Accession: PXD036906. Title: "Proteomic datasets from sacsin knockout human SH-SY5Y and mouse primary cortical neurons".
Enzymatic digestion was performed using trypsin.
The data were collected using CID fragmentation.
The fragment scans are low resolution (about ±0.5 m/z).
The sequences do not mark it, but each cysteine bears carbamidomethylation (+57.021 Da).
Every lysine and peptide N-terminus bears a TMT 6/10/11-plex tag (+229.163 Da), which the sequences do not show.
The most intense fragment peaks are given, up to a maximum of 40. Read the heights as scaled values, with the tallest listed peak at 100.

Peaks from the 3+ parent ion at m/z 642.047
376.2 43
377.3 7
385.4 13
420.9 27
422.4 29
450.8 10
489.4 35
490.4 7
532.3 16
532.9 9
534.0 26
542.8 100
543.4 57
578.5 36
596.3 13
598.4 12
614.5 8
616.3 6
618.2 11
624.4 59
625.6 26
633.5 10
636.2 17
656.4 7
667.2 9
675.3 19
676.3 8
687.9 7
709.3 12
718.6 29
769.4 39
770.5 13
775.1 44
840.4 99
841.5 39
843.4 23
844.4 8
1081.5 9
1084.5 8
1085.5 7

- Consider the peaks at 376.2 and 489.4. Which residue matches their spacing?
  The gap comes to 113.2. The residue that fits is leucine or isoleucine (L/I), residue mass 113.1.

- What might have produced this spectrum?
  LQQGIAPSGPAGELK (high, 99%)

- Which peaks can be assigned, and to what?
  542.8 [y9^2+] | 840.4 [b6] | 775.1 [b14^2+] | 376.2 [y1] | 841.5 [b6 M+1] | 769.4 [b5] | 578.5 [y10^2+] | 489.4 [y2] | 422.4 [y6^2+] | 718.6 [b13^2+ or y13-18^2+] | 420.9 [b6^2+] | 843.4 [y6] | 675.3 [y4] | 636.2 [p-18^3+] | 532.3 [b9-18^2+] | 770.5 [b5 M+1] | 709.3 [b13-18^2+] | 618.2 [y3] | 450.8 [y7^2+] | 1081.5 [b9] | 1084.5 [y9] | 844.4 [y6 M+1] | 676.3 [y4 M+1] | 377.3 [y1 M+1] | 656.4 [b4] | 1085.5 [y9 M+1] | 490.4 [y2 M+1] | 616.3 [b11-18^2+]

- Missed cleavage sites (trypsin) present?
  Count: 0.